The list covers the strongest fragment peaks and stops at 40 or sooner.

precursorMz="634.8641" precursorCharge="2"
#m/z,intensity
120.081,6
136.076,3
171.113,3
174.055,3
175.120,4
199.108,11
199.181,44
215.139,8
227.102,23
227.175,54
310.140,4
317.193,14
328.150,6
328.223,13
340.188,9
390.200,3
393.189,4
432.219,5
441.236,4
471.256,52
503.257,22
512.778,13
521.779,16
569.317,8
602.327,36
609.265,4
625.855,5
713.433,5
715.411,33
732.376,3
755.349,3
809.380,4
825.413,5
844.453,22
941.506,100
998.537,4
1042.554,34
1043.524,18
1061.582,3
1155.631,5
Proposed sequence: ILTPEIVADAAR (firm, 99%)
PTMs: none; Chemical formula: C56H97N15O18; Calculated monoisotopic mass: 1267.7136 Da; Matched intensity: 89%; Bond coverage: 10 of 11; Source protein: DNA, SC001 (AO090001000325, Q2UNK7)
Ion assignments: 171.113 -> int. VA, 175.120 -> y1, 199.108 -> int. TP, 199.181 -> a2, 215.139 -> int. LT, 227.102 -> int. PE, 227.175 -> b2, 310.140 -> int. TPE-H2O, 317.193 -> y3, 328.150 -> int. TPE, 328.223 -> b3, 340.188 -> int. PEI, 432.219 -> y4, 441.236 -> int. LTPE, 471.256 -> y9²⁺, 503.257 -> y5, 512.778 -> y10-H2O²⁺, 521.779 -> y10²⁺, 569.317 -> y11-H2O²⁺, 602.327 -> y6, 625.855 -> prec-H2O²⁺, 715.411 -> y7, 844.453 -> y8, 941.506 -> y9, 1042.554 -> y10, 1155.631 -> y11

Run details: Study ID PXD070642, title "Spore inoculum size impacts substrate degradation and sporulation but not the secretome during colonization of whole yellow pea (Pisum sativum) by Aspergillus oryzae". Organisms in this study: Lathyrus oleraceus and Aspergillus oryzae RIB40. The sample: material: aqueous extract of colonized pea; time: 7 days; medium: whole yellow pea (solid-state fermentation). Protease used: trypsin. Tandem mass spectra were obtained on Orbitrap Exploris 480.